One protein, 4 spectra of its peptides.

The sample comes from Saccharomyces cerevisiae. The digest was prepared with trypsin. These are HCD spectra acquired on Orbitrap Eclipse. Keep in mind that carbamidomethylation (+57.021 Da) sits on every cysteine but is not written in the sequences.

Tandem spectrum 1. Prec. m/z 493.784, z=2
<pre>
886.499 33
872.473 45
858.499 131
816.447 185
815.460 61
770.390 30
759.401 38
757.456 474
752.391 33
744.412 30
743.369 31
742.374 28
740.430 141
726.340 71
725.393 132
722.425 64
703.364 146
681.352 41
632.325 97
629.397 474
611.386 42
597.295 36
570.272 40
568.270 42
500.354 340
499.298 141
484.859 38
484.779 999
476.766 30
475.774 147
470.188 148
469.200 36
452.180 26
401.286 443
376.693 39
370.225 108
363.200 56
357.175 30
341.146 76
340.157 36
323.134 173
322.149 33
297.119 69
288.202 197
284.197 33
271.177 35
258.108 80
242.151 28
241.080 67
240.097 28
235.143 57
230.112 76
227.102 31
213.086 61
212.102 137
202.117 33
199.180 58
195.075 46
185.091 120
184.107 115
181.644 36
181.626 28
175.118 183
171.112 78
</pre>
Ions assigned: y1 = 175.118, a2 = 202.117, b2-H2O = 212.102, b2-NH3 = 213.086, b2 = 230.112, internal QE-H2O = 240.097, internal QE = 258.108, y2-NH3 = 271.177, y2 = 288.202, b3-H2O = 340.157, b3-NH3 = 341.146, internal QEV = 357.175, y6-H2O(2+) = 370.225, y3 = 401.286, b4-H2O = 469.200, b4-NH3 = 470.188, parent-H2O(2+) = 484.779, y4 = 500.354, b5-H2O = 568.270, y5-H2O = 611.386, y5 = 629.397, b6-H2O = 681.352, y6-NH3 = 740.430, y6 = 757.456, y7 = 858.499
Putative IDs:
  QTQEVLLR, probability 99%

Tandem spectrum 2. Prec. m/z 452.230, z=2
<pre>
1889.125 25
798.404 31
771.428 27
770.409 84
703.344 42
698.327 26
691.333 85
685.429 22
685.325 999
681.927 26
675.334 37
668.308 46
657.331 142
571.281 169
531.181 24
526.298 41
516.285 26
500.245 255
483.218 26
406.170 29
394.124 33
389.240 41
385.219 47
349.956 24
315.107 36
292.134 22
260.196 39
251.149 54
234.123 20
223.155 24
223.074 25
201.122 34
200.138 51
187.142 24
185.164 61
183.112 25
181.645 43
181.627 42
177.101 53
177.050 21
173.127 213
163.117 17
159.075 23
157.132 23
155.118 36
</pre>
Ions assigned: y2-H2O = 201.122, b3 = 385.219, b4-NH3 = 483.218, b4 = 500.245, b5 = 571.281, a6 = 657.331, b6 = 685.325, a7 = 770.409, b7 = 798.404
Putative IDs:
  RIDDANIS, probability 98%

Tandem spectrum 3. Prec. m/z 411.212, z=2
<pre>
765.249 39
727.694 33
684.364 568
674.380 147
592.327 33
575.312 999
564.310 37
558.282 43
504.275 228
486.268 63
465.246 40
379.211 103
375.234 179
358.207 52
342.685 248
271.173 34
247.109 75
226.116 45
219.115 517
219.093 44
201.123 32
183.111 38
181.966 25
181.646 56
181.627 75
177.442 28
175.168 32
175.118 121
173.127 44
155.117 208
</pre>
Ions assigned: internal SL-CO = 173.127, y1 = 175.118, b2-CH4SO = 183.111, internal SL = 201.123, a2 = 219.115, b2 = 247.109, y2-NH3 = 271.173, y3-NH3 = 358.207, y3 = 375.234, parent-CH4SO(2+) = 379.211, y4-H2O = 486.268, y4 = 504.275, y5-NH3 = 558.282, y5 = 575.312, y6 = 674.380
Putative IDs:
  M[Oxidation]VAESLR, probability 99%

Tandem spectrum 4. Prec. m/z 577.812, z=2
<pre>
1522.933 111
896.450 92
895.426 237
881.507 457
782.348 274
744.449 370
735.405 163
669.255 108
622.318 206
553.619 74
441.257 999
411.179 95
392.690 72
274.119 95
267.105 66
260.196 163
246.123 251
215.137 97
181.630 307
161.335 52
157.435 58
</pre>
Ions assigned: a2 = 246.123, y2 = 260.196, b2 = 274.119, b3 = 411.179, y7(2+) = 441.257, b5 = 669.255, y6 = 744.449, b6 = 782.348, y7 = 881.507, b7 = 895.426
Putative IDs:
  SWHEELLLK, probability 99%

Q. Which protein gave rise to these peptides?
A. Uncharacterized vacuolar membrane protein YNL115C (YNL115C, P53925).

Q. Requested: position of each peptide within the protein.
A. RIDDANIS (215-222), MVAESLR (401-407), SWHEELLLK (451-459), QTQEVLLR (626-633).

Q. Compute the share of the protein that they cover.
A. The peptides cover 32 of the 644 residues, i.e. 5%.